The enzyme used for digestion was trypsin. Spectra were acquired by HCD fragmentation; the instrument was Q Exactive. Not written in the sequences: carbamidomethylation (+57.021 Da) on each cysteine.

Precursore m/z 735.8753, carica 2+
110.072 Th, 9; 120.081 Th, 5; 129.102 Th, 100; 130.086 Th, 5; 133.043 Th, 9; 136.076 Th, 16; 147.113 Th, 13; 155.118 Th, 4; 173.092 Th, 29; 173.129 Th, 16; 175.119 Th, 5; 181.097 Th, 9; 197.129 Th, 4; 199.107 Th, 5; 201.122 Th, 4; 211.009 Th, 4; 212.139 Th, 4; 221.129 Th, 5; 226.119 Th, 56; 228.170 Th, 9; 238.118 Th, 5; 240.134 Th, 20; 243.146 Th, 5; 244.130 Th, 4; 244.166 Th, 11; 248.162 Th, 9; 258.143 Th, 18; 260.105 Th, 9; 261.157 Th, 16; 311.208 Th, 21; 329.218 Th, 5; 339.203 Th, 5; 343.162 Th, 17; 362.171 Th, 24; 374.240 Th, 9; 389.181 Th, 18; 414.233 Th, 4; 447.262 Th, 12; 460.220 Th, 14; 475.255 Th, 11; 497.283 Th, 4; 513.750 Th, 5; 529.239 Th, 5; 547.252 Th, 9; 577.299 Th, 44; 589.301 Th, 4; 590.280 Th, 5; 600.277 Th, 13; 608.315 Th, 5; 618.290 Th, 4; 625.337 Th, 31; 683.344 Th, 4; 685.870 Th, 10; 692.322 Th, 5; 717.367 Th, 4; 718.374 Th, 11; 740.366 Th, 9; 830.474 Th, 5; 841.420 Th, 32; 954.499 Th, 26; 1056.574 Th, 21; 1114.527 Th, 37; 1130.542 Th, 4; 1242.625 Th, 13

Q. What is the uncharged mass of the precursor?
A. Computed: 1469.736 Da. Method: (m/z − 1.00728) × 2.

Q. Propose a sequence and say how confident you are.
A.
1. VGTVCLTDQRPAPG (99%)

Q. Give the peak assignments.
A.
173.092 → y2
244.130 → y3
497.283 → y5
625.337 → y6
740.366 → y7
841.420 → y8
954.499 → y9
1114.527 → y10
258.143 → b3
1130.542 → b10
226.119 → y3-H2O
608.315 → y6-NH3
362.171 → y7-NH3 2+
240.134 → b3-H2O
339.203 → b4-H2O
129.102 → a2
173.129 → int. TV-CO
201.122 → int. TV
260.105 → int. VC
133.043 → imm C(cam)

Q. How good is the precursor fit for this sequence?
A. The calculated m/z is 735.8721, so the error is +4.3 ppm.

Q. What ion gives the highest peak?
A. mz=129.102; ion=a2; description=the first 2 residues (VG), charge 1+, minus CO